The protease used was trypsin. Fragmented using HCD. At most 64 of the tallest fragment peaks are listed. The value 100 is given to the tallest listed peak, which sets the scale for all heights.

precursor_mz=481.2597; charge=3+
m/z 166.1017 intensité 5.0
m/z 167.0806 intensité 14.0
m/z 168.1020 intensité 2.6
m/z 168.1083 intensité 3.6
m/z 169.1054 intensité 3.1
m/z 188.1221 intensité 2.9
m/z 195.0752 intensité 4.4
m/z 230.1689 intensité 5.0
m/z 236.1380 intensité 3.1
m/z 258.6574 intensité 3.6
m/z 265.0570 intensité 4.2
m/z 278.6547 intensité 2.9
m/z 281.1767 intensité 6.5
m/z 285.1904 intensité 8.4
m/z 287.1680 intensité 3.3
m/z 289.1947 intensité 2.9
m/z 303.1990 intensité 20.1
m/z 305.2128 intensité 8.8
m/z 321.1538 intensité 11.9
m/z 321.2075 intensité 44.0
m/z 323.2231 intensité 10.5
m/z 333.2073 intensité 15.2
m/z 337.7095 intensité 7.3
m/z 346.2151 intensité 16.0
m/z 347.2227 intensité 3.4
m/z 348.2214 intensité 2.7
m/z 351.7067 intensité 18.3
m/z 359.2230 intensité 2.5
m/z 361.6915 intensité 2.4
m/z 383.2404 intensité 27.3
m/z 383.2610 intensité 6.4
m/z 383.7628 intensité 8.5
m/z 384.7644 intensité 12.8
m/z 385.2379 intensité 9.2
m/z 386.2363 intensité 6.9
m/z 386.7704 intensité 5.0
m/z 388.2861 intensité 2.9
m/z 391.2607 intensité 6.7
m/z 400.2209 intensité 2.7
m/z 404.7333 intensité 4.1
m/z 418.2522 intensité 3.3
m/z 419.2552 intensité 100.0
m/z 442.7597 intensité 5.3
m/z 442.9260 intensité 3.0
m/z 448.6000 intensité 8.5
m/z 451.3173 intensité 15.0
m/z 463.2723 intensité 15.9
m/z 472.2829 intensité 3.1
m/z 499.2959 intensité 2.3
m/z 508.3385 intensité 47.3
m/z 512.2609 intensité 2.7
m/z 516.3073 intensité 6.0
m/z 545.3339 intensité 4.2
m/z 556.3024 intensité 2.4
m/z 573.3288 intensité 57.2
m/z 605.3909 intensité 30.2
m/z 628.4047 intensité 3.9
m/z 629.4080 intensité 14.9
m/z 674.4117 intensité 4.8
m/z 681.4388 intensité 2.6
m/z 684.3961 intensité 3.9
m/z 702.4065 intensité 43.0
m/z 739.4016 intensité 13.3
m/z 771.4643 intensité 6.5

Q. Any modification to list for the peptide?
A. Yes (a TMTpro tag on the N-terminus, phosphorylation on S5 and a TMTpro tag on K8).

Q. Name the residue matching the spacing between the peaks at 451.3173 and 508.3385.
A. Gap 57.0212: glycine (G), residue mass 57.0215.

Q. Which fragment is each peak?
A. y1+ +K(tmtpro) (451.32), y2+ +G (508.34), y3+ +P (605.39), y3++ (303.20), y7++ (512.26), b1+ +(tmtpro)-N (419.26), b2+ +P (516.31), b3+ +G (573.33), y4-H3PO4+ (674.41), y4-H3PO4++ (337.71), y5-H3PO4+ (771.46), y5-H3PO4++ (386.24), y7-H3PO4++ (463.27), b3-NH3+ (556.30), b5-H3PO4+ (739.40), a1+ (391.26), a3+ (545.33), p-H3PO4+++ (448.60), int(PS(ph)) (265.06), intact tag (305.21)

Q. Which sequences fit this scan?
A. (tmtpro)-NPGPS(ph)PGK(tmtpro)
Est. probability: 99%

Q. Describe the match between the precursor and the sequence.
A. The calculated m/z is 481.2614, so the error is -3.5 ppm.

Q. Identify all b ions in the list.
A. b1, b2 and b3.

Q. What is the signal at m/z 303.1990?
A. m/z 303.1990: y3++, the last 3 residues (PGK), charge 2+.

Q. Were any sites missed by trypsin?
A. No site was missed.